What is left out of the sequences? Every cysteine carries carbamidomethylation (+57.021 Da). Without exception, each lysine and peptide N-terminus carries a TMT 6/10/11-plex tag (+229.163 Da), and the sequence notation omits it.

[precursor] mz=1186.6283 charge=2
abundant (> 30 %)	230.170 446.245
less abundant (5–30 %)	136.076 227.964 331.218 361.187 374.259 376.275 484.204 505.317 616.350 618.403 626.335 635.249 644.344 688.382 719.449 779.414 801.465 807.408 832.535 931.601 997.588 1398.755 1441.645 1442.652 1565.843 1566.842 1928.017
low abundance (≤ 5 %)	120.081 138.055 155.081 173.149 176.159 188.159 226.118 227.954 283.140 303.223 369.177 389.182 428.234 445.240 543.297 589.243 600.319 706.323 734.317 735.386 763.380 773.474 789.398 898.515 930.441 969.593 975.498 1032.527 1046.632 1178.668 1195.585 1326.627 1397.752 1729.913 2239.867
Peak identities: 376.275 = y_1 +K | 505.317 = y_2 +E | 618.403 = y_3 +L | 719.449 = y_4 +T | 832.535 = y_5 +I | 931.601 = y_6 +V | 1046.632 = y_7 +D | 1397.752 = y_10 +GYM | 1565.843 = y_12 +PA | 331.218 = b_1 +T | 446.245 = b_2 +D | 543.297 = b_3 +P | 644.344 = b_4 +T | 807.408 = b_5 +Y | 975.498 = b_7 +PA | 1032.527 = b_8 +G | 1195.585 = b_9 +Y | 1326.627 = b_10 +M | 1441.645 = b_11 +D | 428.234 = b_2-18 | 626.335 = b_4-18 | 789.398 = b_5-18 | 303.223 = a_1 | 616.350 = a_4 | 779.414 = a_5 | 226.118 = internal-PAG | 389.182 = internal-YPAG | 635.249 = internal-PAGYMD | 136.076 = Y immonium | 230.170 = cleaved tag | 1398.755 = y_10+i | 1442.652 = b_11+i | 1566.842 = y_12+i
Match: TDPTYPAGYMDVITLEK (confidence 0.99)
Calculated mass: 2371.2387 Da
Mass error: +1.4 ppm
Cleavages seen: 15 of 16
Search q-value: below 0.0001
Neutral mass: 2371.242 Da
Order taken from the database: P6-A7

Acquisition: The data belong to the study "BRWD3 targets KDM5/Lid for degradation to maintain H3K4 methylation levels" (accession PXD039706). Sample origin: Drosophila melanogaster. The sample: material: embryos; time: 18-24 h after egg laying; extract: anti-HA immunoprecipitation; mixed conditions: BRWD3-HA IP and Oregon-R control IP, 3 replicates each. Protease for the digest: trypsin. Instrument = Orbitrap Fusion; fragmentation = HCD.